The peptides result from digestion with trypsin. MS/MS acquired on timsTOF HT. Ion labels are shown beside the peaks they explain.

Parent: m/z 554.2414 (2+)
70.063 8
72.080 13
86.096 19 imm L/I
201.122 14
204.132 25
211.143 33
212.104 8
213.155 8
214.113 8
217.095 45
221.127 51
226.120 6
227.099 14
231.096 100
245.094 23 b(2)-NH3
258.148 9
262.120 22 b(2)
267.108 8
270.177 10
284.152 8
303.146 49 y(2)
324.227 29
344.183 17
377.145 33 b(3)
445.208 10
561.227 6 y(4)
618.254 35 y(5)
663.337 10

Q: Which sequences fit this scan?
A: FNDLGEEHF
Assignment confidence: high, 99%